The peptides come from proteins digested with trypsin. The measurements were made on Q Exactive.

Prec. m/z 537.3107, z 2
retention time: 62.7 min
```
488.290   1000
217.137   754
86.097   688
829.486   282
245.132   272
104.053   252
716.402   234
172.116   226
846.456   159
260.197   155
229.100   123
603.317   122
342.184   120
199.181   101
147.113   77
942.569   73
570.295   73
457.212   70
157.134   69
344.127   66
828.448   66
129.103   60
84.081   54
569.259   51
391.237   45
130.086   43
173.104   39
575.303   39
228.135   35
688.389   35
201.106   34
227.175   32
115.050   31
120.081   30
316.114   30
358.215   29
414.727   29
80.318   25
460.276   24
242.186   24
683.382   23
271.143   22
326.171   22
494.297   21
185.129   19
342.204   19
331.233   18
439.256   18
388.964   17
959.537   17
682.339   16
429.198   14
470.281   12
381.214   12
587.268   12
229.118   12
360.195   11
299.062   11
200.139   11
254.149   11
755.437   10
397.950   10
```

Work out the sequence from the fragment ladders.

Taking the precursor at m/z 537.3107 with its charge of 2+, we get a neutral mass of 1072.607 Da.

y ladder from the C-terminus, baseline water + proton = 19.018:
y1 147.113: +128.095 = K
y2 260.197: +113.084 = L/I
y3 391.237: +131.040 = M
y4 488.290: +97.053 = P
y5 603.317: +115.027 = D
y6 716.402: +113.085 = L/I
y7 829.486: +113.084 = L/I
y8 942.569: +113.083 = L/I
What remains between the final y ion and the whole peptide (MH+)? 131.05 = M

Reading the b ions from the N-terminus, with a proton (1.007) as the start:
b2 245.132: +244.125 = a gap (could be F + P, or L/I + M, in either order)
b3 358.215: +113.083 = L/I
b 683.382: +325.167 = an open gap
Taking water and the last b ion from MH+ leaves 372.22 = an open gap

Match = MLIIDPMLK, mass (calc.) = 1072.602 Da. Note that the steps do not separate L from I.

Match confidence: 0.99
Identified fragments:
immonium K-NH3 84.081
immonium L/I 86.097
immonium M 104.053
y1-H2O 129.103
y1-NH3 130.086
y1 147.113
int(LI-CO) 199.181
int(PM-CO) 201.106
a2 217.137
int(LI) 227.175
int(PM) 229.100
int(ID) 229.118
y2-H2O 242.186
b2 245.132
y2 260.197
int(IDP) 326.171
int(PML) 342.184
int(IID) 342.204
int(DPM) 344.127
b3 358.215
y3 391.237
int(IIDP) 439.256
int(IDPM) 457.212
y4-H2O 470.281
y4 488.290
y5 603.317
b6 683.382
y6 716.402
y7 829.486
y8 942.569